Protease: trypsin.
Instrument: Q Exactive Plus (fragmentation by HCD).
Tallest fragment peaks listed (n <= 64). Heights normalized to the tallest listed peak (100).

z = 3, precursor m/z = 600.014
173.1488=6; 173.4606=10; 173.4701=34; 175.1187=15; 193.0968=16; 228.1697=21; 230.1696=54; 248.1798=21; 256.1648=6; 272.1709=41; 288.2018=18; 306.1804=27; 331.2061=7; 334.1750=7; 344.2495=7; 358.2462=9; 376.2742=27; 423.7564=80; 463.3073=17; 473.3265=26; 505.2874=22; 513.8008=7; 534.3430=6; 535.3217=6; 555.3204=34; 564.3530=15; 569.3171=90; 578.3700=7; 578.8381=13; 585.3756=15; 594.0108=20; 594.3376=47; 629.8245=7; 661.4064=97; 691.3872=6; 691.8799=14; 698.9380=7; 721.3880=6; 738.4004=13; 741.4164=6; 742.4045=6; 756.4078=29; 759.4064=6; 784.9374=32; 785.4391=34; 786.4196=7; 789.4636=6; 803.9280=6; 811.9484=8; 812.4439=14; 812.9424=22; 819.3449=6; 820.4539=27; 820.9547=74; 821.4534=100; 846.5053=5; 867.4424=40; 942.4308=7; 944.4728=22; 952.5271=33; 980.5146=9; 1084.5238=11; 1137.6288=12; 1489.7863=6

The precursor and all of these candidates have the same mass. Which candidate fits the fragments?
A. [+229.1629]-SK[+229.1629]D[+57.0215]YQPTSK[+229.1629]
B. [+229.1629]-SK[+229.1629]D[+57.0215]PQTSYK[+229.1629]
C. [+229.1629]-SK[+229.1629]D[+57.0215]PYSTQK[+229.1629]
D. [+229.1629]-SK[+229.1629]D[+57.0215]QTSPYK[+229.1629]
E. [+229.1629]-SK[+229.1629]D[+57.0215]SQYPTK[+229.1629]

A, i.e. [+229.1629]-SK[+229.1629]D[+57.0215]YQPTSK[+229.1629]. Matches (b and y ions) = 13 for A, 5 for B, 5 for C, 5 for D and 5 for E.

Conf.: strong
What each peak is: whole tag at 230.1696 | y4++ at 331.2061 | y1 at 376.2742 | b3++ at 423.7564 | y2 at 463.3073 | b4++ at 505.2874 | y3 at 564.3530 | b5++ at 569.3171 | prec-H2O+++ at 594.0108 | prec-NH3+++ at 594.3376 | y4 at 661.4064 | y8++ at 741.4164 | y5 at 789.4636 | b3 at 846.5053 | y6 at 952.5271 | b5 at 1137.6288